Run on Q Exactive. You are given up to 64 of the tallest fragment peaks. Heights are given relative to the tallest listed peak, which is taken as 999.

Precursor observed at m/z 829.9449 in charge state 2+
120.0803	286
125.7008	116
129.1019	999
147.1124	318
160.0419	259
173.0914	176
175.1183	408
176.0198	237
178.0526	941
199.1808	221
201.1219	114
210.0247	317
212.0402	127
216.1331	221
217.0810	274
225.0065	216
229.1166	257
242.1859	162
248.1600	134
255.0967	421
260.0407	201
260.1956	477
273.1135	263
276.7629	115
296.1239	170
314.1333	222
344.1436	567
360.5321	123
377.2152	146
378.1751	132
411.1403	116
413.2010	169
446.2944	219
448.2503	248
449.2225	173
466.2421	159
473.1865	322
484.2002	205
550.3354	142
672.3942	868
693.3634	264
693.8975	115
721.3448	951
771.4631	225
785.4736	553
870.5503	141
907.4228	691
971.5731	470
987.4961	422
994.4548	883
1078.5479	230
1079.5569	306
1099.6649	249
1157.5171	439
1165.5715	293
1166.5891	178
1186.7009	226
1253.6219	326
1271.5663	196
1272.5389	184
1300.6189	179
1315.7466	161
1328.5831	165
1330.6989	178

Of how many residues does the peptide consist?
It contains 15 residues.

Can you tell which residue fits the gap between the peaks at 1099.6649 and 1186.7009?
The distance between the peaks is 87.0360, which fits the residue mass of serine (S), 87.0320.

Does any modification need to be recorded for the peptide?
Yes, it bears acetylation on the N-terminus.

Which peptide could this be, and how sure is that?
[Acetyl]-TEAESKTVVPESVLK
Reliability: 0.99

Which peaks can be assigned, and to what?
147.1124 y1+ +K; 260.1956 y2+ +L; 446.2944 y4+ +SV; 672.3942 y6+ +PE; 771.4631 y7+ +V; 971.5731 y9+ +TV; 1099.6649 y10+ +K; 550.3354 y10++; 1186.7009 y11+ +S; 1315.7466 y12+ +E; 693.8975 y13++ +A; 273.1135 b2+ +[Acetyl]-TE; 344.1436 b3+ +A; 473.1865 b4+ +E; 987.4961 b9+; 1300.6189 b12+ +PES; 129.1019 y1-H2O+; 242.1859 y2-H2O+; 255.0967 b2-H2O+; 296.1239 internal-PES-H2O; 314.1333 internal-PES; 413.2010 internal-VPES